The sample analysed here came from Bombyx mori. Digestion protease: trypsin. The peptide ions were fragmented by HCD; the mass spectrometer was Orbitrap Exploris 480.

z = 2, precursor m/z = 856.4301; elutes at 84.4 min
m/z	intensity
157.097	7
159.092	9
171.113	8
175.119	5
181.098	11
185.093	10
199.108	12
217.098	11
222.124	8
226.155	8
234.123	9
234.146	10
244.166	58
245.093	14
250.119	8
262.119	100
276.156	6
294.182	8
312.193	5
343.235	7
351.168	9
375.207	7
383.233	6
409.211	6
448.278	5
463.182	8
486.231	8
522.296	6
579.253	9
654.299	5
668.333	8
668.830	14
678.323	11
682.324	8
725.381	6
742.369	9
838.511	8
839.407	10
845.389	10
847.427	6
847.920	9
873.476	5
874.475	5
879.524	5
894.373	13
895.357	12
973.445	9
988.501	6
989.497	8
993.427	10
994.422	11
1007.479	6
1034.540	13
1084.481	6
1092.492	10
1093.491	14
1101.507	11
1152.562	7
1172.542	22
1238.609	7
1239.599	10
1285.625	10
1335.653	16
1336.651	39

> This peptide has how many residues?
14 residues long.

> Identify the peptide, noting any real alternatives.
IDPTLAQQYC[+57.0215]FVEK (0.90)

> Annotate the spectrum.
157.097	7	unknown
159.092	9	unknown
171.113	8	unknown
175.119	5	unknown
181.098	11	unknown
185.093	10	unknown
199.108	12	unknown
217.098	11	unknown
222.124	8	unknown
226.155	8	unknown
234.123	9	unknown
234.146	10	unknown
244.166	58	unknown
245.093	14	unknown
250.119	8	unknown
262.119	100	unknown
276.156	6	y2
294.182	8	unknown
312.193	5	unknown
343.235	7	unknown
351.168	9	unknown
375.207	7	unknown
383.233	6	unknown
409.211	6	b4-H2O
448.278	5	unknown
463.182	8	unknown
486.231	8	unknown
522.296	6	y4
579.253	9	unknown
654.299	5	unknown
668.333	8	unknown
668.830	14	unknown
678.323	11	unknown
682.324	8	y5
725.381	6	unknown
742.369	9	y12++
838.511	8	unknown
839.407	10	unknown
845.389	10	y6
847.427	6	unknown
847.920	9	unknown
873.476	5	unknown
874.475	5	unknown
879.524	5	unknown
894.373	13	unknown
895.357	12	unknown
973.445	9	y7
988.501	6	unknown
989.497	8	unknown
993.427	10	unknown
994.422	11	unknown
1007.479	6	unknown
1034.540	13	unknown
1084.481	6	y8-NH3
1092.492	10	unknown
1093.491	14	unknown
1101.507	11	y8
1152.562	7	unknown
1172.542	22	y9
1238.609	7	unknown
1239.599	10	unknown
1285.625	10	y10
1335.653	16	unknown
1336.651	39	unknown

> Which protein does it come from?
FERM domain-containing protein (A0A8R2R863), residues 780 to 793; number of other genes with the same peptide: 8.